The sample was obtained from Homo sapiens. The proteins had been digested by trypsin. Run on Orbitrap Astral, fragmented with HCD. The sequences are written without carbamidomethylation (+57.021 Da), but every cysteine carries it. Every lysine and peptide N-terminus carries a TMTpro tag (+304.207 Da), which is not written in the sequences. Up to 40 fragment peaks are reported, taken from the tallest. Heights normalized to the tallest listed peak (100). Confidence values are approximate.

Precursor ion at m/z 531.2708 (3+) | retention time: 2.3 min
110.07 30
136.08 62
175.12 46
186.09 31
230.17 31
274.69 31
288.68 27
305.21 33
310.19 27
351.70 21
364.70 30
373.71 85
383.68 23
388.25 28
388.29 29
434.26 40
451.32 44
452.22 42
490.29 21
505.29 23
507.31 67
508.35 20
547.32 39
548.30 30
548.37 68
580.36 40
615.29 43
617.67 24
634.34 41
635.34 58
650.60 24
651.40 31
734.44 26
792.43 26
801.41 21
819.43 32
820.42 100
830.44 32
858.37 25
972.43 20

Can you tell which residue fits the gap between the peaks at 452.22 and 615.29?
A difference of 163.07 is observed; it matches tyrosine (Y), residue mass 163.06.

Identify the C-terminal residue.
Arginine [R].

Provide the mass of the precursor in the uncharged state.
Mass (neutral) 1590.791 Da, computed as (m/z − 1.00728) × 3.

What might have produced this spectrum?
TTINNEYNYR
Match probability: 0.99

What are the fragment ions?
ion	m/z
immonium Y	136.08
y1	175.12
whole tag	305.21
y3	452.22
b2	507.31
y4	615.29
b4	734.44
y6	858.37
y7	972.43

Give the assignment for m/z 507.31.
The signal at m/z 507.31 corresponds to b2, namely the first 2 residues (TT), charge 1+.